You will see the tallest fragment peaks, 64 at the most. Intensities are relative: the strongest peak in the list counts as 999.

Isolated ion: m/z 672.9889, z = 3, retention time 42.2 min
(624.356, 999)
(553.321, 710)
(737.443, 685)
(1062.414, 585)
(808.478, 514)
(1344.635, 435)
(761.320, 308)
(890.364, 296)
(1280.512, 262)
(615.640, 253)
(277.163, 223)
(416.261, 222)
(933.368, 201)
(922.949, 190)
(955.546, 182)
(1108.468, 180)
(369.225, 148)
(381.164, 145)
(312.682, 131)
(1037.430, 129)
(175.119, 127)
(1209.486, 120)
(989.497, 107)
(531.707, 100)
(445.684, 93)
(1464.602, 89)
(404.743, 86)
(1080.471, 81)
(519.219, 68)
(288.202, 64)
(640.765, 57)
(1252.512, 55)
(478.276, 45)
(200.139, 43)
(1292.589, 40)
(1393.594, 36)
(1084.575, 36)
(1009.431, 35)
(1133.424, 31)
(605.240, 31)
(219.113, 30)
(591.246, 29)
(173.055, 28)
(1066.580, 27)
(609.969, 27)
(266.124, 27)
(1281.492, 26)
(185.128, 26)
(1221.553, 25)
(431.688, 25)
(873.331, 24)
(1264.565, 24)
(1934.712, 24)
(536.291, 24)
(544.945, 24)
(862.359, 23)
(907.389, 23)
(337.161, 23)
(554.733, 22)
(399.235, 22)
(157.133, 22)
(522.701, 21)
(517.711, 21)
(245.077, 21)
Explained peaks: 157.133: internal-AL-CO; 173.055: b2; 175.119: y1; 185.128: internal-AL; 219.113: internal-FA; 245.077: internal-DE; 266.124: internal-HQ; 277.163: y4(2+); 288.202: y2; 312.682: y5(2+); 337.161: internal-AHQ; 369.225: y6(2+); 399.235: y3-NH3; 404.743: y7(2+); 416.261: y3; 478.276: y8(2+); 522.701: b9-H2O(2+); 531.707: b9(2+); 536.291: y4-NH3; 553.321: y4; 605.240: b10(2+); 615.640: y15(3+); 624.356: y5; 640.765: b11(2+); 737.443: y6; 761.320: internal-PDRNYD; 808.478: y7; 922.949: y15(2+); 933.368: b8; 955.546: y8; 1062.414: b9; 1066.580: y9-H2O; 1084.575: y9; 1209.486: b10; 1252.512: a11; 1280.512: b11; 1393.594: b12
Interpretation: GDPDRNYDEFALAHQLR (very strong)
Chemical formula: C87H129N27O29; Precursor mass error: -0.0 ppm; Intensity explained: 76%; Backbone bonds with an ion: 10 of 16; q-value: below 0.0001; Residues the ladder does not order: G1-D2, P3-D8

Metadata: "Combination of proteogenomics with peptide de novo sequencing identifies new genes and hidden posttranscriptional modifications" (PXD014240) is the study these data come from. Organism of origin: Sordaria macrospora. Experimental condition: strain: R19027 (wild type); genotype: wild type; genome: PRJNA391581; material: mycelium; time: 7 days; medium: BMM liquid medium; method: trypsin digestion, pH 8. The digesting enzyme was trypsin.